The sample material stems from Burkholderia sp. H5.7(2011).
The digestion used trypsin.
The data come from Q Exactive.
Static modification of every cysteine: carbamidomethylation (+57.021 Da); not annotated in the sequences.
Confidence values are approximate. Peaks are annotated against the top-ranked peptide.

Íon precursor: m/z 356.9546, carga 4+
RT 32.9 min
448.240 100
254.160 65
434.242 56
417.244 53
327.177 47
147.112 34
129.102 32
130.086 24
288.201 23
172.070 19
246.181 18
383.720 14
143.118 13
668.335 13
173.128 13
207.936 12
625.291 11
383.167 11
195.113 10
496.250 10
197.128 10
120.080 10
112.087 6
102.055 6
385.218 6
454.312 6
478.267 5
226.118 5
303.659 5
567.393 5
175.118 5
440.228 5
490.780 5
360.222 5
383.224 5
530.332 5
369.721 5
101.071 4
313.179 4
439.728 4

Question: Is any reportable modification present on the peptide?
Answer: No, none.

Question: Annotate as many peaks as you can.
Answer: 147.112 y1 +K | 246.181 y2 +V | 360.222 y3 +N | 417.244 y4 +G | 530.332 y5 +I | 254.160 b2 +RP | 327.177 b5^2+ +QDR | 383.720 b6^2+ +I | 448.240 b7^2+ +E | 129.102 y1-18 | 130.086 y1-17 | 439.728 b7-17^2+ | 172.070 internal-GN | 226.118 internal-PQ | 385.218 internal-DRI | 101.071 Imm-Q | 102.055 Imm-E | 112.087 Imm-R-17

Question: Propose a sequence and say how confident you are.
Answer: RPQDRIEIGNVK (prob. 99%)

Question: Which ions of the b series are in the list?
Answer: b2, b5, b6 and b7.

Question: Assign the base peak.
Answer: The annotation at m/z 448.240 is b7^2+, which stands for the first 7 residues (RPQDRIE), charge 2+.